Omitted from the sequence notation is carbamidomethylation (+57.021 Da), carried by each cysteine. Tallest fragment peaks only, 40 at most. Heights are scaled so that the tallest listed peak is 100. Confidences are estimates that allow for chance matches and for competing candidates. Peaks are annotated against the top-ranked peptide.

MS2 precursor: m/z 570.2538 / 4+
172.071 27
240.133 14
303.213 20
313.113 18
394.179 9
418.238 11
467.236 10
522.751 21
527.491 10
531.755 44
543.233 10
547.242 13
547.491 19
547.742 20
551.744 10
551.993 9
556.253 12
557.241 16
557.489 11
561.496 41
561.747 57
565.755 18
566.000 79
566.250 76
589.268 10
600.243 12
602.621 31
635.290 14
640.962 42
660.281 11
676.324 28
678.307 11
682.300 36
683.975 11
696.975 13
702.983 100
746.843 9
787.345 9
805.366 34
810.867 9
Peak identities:
| m/z | ion |
|---|---|
| 172.071 | b2 |
| 303.213 | y2 |
| 394.179 | y6-H2O++ |
| 418.238 | y3 |
| 467.236 | y7++ |
| 522.751 | y8-H2O++ |
| 527.491 | y18++++ |
| 531.755 | y8++ |
| 565.755 | prec-H2O++++ |
| 566.000 | prec-NH3++++ |
| 566.250 | prec-NH3++++ iso1 |
| 589.268 | y9++ |
| 600.243 | b12-NH3++ |
| 602.621 | y15+++ |
| 640.962 | y16+++ |
| 676.324 | y5 |
| 682.300 | y11++ |
| 683.975 | y17+++ |
| 702.983 | y18+++ |
| 805.366 | y6 |
| 810.867 | y13++ |
Match: GNGEDGKEKGEDEKEEEDRK
Chance of being right: 0.90
Also possible: none
Mods: none
Calculated monoisotopic mass: 2276.9993 Da
Intensity explained: 67%
Bond coverage: 13 of 19
Species: Homo sapiens
Neutral mass: 2276.986 Da
Order taken from the database: G1-N2, G6-K7, E8-K9, G10-E11, R19-K20

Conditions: Species: Homo sapiens. Sample details: strain: K562; treatment: none (nuclear proteome); extract: nuclear extract, FASP digest; method: label-free, SAX fractionation; fraction: SAX pH 4. Proteins were cut into peptides with trypsin. Dissociation method: HCD.